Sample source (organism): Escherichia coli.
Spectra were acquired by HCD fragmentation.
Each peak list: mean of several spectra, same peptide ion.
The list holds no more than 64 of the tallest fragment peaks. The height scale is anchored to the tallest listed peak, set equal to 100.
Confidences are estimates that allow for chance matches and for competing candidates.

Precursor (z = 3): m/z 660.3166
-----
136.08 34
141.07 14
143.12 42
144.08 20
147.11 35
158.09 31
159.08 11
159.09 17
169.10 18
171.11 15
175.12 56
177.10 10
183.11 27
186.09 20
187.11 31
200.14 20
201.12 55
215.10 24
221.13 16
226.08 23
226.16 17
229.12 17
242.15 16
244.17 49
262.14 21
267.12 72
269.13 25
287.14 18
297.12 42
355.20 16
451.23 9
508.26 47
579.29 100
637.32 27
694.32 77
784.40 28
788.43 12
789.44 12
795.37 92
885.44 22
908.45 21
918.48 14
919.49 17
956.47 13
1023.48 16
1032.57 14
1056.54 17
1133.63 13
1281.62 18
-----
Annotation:
* 158.09 = y1-17
* 175.12 = y1
* 187.11 = a2
* 215.10 = b2
* 287.14 = y2-17
* 451.23 = y3
* 508.26 = y4
* 579.29 = y5
* 694.32 = y6
* 795.37 = y7
* 908.45 = y8
* 956.47 = b8
* 1023.48 = y9
Putative peptide: VDQDKLEQDLTDAGFER
Confidence: very strong, 99%
Mods: none
Theoretical neutral mass: 1977.9280 Da
Source protein: Protein Smg (smg, P0A828)
Protein positions: 21-37
Organism: Escherichia coli
Order taken from the database: V1-D2, Q3-Q8, F15-E16